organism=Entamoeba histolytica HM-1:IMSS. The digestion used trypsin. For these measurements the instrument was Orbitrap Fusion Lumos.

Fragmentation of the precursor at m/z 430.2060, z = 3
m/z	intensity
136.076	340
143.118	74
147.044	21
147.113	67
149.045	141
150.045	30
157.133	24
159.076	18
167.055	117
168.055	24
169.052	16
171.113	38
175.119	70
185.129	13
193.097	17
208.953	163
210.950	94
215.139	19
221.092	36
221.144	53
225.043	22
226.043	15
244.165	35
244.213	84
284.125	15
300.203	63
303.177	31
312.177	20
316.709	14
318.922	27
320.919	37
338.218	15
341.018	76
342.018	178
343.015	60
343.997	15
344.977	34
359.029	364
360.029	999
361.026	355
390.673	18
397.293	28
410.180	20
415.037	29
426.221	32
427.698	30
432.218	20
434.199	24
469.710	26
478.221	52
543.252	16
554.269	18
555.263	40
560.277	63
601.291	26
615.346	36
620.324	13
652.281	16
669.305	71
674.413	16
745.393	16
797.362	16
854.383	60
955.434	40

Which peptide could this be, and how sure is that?
1) YGITGQNENHR, 99%

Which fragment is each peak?
- 136.08: Y immonium
- 669.31: y5
- 175.12: y1
- 854.38: y7
- 478.22: y8++
- 555.26: y4
- 955.43: y8
- 221.09: b2
- 426.22: y3
- 427.70: y7++
- 469.71: y8-NH3++
- 312.18: y2
- 554.27: y10-H2O++
- 390.67: y6-NH3++
- 193.10: a2
- 652.28: y5-NH3
- 797.36: y6

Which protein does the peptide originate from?
Syntaxin 5-like protein, putative (EHI_080870, B1N4Q5), residues 113 to 123.

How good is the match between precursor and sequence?
From the calculated m/z, 430.2058, an error of +0.4 ppm follows.

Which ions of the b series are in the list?
b2.